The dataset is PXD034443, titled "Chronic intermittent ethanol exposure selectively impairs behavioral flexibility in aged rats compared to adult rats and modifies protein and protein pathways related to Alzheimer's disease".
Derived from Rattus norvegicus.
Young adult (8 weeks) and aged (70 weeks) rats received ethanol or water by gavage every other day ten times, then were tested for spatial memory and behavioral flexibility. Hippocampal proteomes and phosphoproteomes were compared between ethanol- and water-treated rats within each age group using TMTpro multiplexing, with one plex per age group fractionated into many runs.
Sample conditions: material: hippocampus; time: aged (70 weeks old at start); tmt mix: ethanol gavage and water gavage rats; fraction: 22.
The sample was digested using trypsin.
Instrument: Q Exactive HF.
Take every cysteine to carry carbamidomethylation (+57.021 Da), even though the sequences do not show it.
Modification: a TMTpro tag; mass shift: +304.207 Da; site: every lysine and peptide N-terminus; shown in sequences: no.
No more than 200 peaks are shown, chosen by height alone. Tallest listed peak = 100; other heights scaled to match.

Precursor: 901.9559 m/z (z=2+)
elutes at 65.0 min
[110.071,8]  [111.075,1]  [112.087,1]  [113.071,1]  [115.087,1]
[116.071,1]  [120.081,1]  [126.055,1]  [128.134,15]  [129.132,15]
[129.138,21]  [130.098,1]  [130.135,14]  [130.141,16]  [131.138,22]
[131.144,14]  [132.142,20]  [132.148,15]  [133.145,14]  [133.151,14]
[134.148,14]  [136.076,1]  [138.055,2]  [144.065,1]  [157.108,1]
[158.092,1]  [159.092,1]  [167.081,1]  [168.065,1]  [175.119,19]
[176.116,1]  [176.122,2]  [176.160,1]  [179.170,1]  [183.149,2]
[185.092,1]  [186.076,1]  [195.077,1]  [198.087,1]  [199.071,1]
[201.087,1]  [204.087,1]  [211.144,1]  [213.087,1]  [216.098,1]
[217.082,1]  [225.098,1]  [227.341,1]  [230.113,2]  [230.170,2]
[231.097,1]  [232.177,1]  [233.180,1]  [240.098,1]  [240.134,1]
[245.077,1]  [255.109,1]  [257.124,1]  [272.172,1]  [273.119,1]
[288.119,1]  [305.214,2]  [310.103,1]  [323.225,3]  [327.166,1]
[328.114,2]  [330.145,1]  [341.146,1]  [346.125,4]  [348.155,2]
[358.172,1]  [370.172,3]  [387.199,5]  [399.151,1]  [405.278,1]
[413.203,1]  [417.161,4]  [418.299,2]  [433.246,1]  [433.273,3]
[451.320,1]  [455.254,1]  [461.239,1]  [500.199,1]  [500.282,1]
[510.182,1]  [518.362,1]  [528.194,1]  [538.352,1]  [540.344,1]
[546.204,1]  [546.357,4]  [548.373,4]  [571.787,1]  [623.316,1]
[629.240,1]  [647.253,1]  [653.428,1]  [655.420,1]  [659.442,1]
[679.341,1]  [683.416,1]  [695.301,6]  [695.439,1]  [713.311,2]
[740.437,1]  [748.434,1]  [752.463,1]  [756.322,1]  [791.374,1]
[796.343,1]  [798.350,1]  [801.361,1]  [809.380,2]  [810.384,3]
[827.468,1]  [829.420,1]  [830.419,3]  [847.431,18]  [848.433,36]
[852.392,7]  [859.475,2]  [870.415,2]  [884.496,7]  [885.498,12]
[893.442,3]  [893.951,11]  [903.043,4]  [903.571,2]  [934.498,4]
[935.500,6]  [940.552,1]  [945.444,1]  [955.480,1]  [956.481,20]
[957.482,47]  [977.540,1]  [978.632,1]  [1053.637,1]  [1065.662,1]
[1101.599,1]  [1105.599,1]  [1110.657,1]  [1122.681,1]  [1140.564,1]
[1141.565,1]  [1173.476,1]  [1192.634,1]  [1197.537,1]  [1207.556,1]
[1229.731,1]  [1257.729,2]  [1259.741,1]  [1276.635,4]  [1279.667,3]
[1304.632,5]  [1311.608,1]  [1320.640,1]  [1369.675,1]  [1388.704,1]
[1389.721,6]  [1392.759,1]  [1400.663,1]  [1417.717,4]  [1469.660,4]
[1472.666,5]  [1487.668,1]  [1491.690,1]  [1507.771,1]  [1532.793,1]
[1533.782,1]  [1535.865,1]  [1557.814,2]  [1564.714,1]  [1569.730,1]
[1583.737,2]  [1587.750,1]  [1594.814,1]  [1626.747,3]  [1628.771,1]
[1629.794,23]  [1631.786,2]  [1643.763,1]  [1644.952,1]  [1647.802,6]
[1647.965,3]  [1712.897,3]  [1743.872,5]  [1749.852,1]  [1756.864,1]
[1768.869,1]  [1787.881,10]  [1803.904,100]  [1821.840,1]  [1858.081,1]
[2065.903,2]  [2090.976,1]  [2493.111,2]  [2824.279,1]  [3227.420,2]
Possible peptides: {"QLICDPSYIPDR + a sodium ion in place of a proton (+21.982 Da) (site open)": "highly likely"}
Measured neutral mass: 1801.897 Da
Explained peaks: 175.12 (y1) | 387.20 (y3) | 500.28 (y4) | 847.43 (y7) | 433.27 (b1) | 546.36 (b2) | 659.44 (b3) | 956.48 (b5) | 1140.56 (b7) | 157.11 (y1-H2O) | 158.09 (y1-NH3) | 273.12 (y2-NH3) | 370.17 (y3-NH3) | 829.42 (y7-H2O) | 405.28 (a1) | 518.36 (a2) | 893.44 (parent-NH3++) | 112.09 (imm. R-NH3) | 136.08 (imm. Y) | 305.21 (cleaved tag) | 128.13 (reporter) | 129.13 (reporter) | 129.14 (reporter) | 130.14 (reporter) | 130.14 (reporter) | 131.14 (reporter) | 131.14 (reporter) | 132.14 (reporter) | 132.15 (reporter) | 133.15 (reporter) | 133.15 (reporter) | 134.15 (reporter) | 176.12 (y1 isotope) | 1141.57 (b7 isotope)